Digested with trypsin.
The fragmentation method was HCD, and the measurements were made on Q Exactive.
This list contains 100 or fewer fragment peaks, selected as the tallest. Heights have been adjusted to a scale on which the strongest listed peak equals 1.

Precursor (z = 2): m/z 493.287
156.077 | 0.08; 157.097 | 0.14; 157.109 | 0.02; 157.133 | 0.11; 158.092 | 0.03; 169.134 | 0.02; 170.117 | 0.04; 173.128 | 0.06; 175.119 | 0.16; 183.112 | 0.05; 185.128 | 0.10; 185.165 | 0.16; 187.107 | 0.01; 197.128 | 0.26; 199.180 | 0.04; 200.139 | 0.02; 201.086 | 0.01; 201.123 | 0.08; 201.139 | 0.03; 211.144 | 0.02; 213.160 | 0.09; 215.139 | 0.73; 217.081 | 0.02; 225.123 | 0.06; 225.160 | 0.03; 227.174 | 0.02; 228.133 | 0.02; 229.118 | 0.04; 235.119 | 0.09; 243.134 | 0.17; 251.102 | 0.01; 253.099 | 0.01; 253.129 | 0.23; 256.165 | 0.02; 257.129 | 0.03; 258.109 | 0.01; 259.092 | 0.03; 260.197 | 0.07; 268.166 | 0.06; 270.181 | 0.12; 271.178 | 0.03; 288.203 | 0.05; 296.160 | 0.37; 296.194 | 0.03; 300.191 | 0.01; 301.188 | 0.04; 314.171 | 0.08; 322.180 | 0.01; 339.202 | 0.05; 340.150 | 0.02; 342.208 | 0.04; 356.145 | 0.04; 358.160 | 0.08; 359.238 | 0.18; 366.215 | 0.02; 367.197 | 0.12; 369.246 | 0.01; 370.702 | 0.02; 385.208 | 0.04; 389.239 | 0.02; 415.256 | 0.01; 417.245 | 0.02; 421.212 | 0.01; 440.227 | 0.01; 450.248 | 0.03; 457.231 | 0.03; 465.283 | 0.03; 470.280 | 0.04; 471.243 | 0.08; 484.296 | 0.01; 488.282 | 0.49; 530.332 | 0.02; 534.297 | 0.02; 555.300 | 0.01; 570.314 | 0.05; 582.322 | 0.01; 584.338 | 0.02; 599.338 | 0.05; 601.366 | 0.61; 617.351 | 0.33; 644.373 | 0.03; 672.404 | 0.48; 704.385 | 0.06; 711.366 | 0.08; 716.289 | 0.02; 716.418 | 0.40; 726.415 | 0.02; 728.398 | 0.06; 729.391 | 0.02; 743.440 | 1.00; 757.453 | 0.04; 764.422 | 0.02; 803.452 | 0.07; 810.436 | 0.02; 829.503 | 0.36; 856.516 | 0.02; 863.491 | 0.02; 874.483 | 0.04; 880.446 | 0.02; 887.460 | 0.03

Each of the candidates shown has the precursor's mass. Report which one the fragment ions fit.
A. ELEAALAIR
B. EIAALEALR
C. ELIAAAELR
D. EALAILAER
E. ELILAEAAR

B, EIAALEALR. Ion types: b and y; matched: 6 for A, 12 for B, 7 for C, 9 for D and 4 for E.

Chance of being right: 0.99
Ion assignments: 175.119: y1; 288.203: y2; 359.238: y3; 488.282: y4; 601.366: y5; 301.188: y5++; 672.404: y6; 743.440: y7; 856.516: y8; 243.134: b2; 314.171: b3; 385.208: b4; 157.109: y1-H2O; 158.092: y1-NH3; 271.178: y2-NH3; 584.338: y5-NH3; 726.415: y7-NH3; 225.123: b2-H2O; 296.160: b3-H2O; 367.197: b4-H2O; 215.139: a2; 157.133: int. IA-CO; 185.128: int. IA; 201.086: int. EA; 256.165: int. IAA; 369.246: int. IAAL